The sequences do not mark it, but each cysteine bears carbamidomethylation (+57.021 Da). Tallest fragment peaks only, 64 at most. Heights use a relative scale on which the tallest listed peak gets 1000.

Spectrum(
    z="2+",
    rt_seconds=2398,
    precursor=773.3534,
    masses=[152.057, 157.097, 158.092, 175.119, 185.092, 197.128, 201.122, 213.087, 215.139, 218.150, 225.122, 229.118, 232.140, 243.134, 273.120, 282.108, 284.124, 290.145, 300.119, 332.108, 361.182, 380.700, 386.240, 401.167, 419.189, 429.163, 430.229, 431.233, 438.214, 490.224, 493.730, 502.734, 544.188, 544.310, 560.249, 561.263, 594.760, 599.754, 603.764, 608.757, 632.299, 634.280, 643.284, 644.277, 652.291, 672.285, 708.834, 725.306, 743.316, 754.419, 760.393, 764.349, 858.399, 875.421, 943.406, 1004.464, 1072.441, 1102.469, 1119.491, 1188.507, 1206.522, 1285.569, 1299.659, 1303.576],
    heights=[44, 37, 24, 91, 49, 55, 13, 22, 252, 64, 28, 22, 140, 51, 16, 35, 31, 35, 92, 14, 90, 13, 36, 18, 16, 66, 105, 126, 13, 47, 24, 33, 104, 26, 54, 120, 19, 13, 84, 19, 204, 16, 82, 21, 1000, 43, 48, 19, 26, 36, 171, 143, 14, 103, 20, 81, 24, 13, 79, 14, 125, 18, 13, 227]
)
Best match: ELPSDEDKAAEEGR
Estimated confidence: almost certain
Modified residues: none | Chemical formula: C62H100N18O28 | Calculated mass: 1544.6954 Da | Error: -2.1 ppm | Cleavages seen: 13 of 13 | Source protein: Nif-specific regulatory protein (ntrX, Q5LRP0) | Order taken from the database: none
Labelled peaks: 157.10 -> int PS-CO; 158.09 -> y1-NH3; 175.12 -> y1; 185.09 -> int PS; 215.14 -> a2; 225.12 -> b2-H2O; 232.14 -> y2; 243.13 -> b2; 282.11 -> int PSD-H2O; 300.12 -> int PSD; 332.11 -> int SDE; 361.18 -> y3; 380.70 -> y7++; 401.17 -> int AAEE; 429.16 -> int PSDE; 438.21 -> y8++; 490.22 -> y4; 493.73 -> y9-H2O++; 502.73 -> y9++; 544.19 -> int PSDED; 560.25 -> y10++; 561.26 -> y5; 594.76 -> y11-H2O++; 603.76 -> y11++; 632.30 -> y6; 643.28 -> y12-H2O++; 652.29 -> y12++; 672.29 -> int PSDEDK; 708.83 -> y13++; 760.39 -> y7; 764.35 -> prec-H2O++; 858.40 -> y8-NH3; 875.42 -> y8; 1004.46 -> y9; 1102.47 -> y10-NH3; 1119.49 -> y10; 1188.51 -> y11-H2O; 1206.52 -> y11; 1285.57 -> y12-H2O; 1303.58 -> y12

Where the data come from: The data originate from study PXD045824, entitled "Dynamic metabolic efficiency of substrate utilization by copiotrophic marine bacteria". Organisms in this study: Alteromonas macleodii and Ruegeria pomeroyi DSS-3. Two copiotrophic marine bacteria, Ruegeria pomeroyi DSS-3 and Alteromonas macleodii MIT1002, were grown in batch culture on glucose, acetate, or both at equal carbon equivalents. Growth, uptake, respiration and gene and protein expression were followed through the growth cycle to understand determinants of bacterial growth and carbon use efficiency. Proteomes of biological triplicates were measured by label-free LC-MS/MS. Conditions of this sample: strain: DSS-3; material: cells; medium: glucose + acetate. Digestion was done with trypsin. The peptides were measured on Orbitrap Fusion.